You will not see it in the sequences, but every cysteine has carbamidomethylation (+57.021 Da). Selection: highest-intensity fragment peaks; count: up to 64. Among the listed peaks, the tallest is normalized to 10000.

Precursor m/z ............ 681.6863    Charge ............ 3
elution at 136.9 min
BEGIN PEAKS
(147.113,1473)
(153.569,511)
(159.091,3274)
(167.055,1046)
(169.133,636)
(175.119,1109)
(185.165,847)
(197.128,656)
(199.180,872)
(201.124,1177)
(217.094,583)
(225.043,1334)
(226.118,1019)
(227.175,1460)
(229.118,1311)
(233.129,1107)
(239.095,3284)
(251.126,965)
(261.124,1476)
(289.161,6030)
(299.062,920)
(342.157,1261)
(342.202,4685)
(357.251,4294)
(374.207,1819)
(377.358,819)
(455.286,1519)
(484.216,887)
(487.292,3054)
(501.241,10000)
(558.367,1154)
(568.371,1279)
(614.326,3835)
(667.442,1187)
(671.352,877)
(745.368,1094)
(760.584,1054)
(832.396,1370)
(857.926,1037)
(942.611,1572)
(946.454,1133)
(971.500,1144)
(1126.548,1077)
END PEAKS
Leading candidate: LDIILVIDDSNSMLPDNR
Conf.: very high, 99%
Elemental formula: C87H147N23O31S
Calculated monoisotopic mass: 2042.0354 Da
Error: +0.8 ppm
Matched intensity: 52%
Bond coverage: 12 of 17
Source protein: VWFA domain-containing protein (B9G79_15300, A0A1Z3NBI4)
Protein positions: 69-86
Protein's organism: Bdellovibrio bacteriovorus
Stretches of unproven order: L1-D2, I7-S10, P15-D16
Peak assignments:
175.119,y1
199.180,int II-CO
201.124,a2
227.175,int II
229.118,b2
251.126,y4(2+)
289.161,y2
342.202,b3
455.286,b4
484.216,y4-NH3
501.241,y4
568.371,b5
614.326,y5
667.442,b6
745.368,y6
832.396,y7
946.454,y8

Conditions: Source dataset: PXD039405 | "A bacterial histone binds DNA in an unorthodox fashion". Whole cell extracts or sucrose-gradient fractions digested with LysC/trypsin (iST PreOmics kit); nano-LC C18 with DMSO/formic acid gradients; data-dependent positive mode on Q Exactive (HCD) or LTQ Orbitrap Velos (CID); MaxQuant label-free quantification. Protease for the digest: trypsin. Which fragmentation method? HCD.